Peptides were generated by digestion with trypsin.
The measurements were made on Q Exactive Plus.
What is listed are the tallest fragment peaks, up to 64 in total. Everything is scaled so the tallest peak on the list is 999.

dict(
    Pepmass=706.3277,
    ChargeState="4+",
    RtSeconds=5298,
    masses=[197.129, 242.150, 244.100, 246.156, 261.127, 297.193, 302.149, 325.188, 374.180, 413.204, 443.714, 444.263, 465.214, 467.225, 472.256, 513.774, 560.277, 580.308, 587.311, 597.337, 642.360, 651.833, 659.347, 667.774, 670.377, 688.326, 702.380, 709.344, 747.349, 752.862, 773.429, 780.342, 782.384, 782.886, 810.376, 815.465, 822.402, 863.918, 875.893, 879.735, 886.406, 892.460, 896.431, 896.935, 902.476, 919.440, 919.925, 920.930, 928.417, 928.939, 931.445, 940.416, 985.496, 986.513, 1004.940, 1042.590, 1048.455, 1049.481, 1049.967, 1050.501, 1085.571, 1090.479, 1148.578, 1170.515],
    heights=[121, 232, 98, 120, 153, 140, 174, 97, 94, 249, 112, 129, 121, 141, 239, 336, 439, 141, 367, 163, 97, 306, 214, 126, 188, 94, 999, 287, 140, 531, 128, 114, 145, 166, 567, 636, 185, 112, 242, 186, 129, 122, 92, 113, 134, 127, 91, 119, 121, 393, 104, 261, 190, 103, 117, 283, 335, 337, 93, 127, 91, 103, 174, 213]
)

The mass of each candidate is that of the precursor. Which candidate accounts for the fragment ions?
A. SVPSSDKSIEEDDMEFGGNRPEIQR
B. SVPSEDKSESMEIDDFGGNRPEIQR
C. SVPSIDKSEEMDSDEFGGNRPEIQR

C: SVPSIDKSEEMDSDEFGGNRPEIQR. Compare the matched b and y ions: 4 for A, 3 for B and 12 for C.

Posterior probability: 0.99
Fragment annotation: y5 at 642.360; y9^2 at 513.774; y10^2 at 587.311; y11^2 at 651.833; y12^2 at 709.344; y13^2 at 752.862; y14^2 at 810.376; y15^2 at 875.893; y16^2 at 940.416; y17^2 at 1004.940; y18^2 at 1048.455; y20^3 at 780.342; int. PSID at 413.204